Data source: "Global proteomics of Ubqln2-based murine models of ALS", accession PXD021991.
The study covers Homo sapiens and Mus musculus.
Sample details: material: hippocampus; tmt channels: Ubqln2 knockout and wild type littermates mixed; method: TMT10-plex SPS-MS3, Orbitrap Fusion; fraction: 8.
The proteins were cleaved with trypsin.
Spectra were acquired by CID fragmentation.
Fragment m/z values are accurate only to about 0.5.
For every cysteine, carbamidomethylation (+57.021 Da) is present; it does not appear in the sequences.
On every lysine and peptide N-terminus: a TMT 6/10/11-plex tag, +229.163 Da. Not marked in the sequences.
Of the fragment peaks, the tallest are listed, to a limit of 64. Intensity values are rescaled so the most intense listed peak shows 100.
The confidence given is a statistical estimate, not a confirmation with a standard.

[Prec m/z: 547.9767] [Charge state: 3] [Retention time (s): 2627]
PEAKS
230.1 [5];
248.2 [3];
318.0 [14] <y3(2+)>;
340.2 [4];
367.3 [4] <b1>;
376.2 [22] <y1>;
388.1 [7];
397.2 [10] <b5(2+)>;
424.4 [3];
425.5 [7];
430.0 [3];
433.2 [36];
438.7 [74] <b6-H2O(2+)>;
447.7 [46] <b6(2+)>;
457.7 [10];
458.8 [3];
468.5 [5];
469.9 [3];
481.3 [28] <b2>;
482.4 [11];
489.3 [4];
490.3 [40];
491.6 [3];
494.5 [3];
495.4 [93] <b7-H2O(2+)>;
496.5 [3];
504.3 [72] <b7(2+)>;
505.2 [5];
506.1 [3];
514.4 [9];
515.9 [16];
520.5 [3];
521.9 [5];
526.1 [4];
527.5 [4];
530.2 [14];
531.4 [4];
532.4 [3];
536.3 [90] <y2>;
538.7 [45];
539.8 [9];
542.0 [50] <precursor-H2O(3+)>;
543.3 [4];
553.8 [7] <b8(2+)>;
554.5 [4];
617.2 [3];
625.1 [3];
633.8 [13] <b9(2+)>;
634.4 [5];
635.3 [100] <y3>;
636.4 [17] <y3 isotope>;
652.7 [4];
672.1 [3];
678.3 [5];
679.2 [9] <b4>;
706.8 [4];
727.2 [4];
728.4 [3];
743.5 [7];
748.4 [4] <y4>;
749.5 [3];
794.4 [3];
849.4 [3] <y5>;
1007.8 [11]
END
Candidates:
1) HNPTNTIVCK	99%
Modifications: only the fixed ones
Chemical formula: C65[13C]8H122N18[15N]2O20S
Theoretical neutral mass: 1640.9074 Da
Error: +0.5 ppm
Explained intensity: 66%
Bonds covered: 8 of 9
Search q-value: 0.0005